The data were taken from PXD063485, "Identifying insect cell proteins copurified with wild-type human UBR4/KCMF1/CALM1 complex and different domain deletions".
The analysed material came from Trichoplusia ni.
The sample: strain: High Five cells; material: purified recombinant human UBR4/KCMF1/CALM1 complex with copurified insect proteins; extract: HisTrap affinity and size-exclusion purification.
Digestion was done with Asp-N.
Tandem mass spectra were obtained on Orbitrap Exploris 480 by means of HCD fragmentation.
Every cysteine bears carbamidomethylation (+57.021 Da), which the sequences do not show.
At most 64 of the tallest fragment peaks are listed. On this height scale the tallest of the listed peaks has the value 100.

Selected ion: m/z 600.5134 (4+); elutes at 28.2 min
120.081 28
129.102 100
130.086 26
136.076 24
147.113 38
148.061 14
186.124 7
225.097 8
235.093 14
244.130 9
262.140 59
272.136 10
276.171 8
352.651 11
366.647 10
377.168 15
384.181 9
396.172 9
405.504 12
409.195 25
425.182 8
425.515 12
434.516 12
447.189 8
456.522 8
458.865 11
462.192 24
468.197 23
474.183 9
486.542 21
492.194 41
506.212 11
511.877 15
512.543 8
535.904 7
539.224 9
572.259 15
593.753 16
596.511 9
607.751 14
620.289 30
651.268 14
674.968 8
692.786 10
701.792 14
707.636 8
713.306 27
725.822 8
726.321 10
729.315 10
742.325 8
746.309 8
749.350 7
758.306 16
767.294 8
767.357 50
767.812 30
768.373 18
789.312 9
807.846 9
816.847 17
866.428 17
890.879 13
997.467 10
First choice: DRHYCGKCHSTMVFKDDDK [very high]
PTMs: only the fixed ones
Explained intensity: 71%
Backbone bonds with an ion: 16 of 18
Precursor neutral mass: 2398.024 Da
Order not fixed by the main ion series: D1-R2, K7-C8
Labelled peaks:
- y1+, 147.113
- y2+, 262.140
- y3+, 377.168
- y4+, 492.194
- y5+, 620.289
- y6+, 767.357
- y6++, 384.181
- y7+, 866.428
- y8+, 997.467
- b2+, 272.136
- b3+, 409.195
- b4+, 572.259
- b5++, 366.647
- b6+, 789.312
- b8++, 539.224
- b9++, 607.751
- b9+++, 405.504
- b10++, 651.268
- b10+++, 434.516
- b11++, 701.792
- b11+++, 468.197
- b12+++, 511.877
- b13++, 816.847
- b16+++, 674.968
- b17+++, 713.306
- y1-H2O+, 129.102
- y1-NH3+, 130.086
- y2-H2O+, 244.130
- y4-H2O+, 474.183
- y6-H2O+, 749.350
- b11-H2O++, 692.786
- b12-H2O++, 758.306
- b13-H2O++, 807.846
- int. GK, 186.124
- int. HS, 225.097
- int. FK, 276.171
- imm. F, 120.081
- imm. Y, 136.076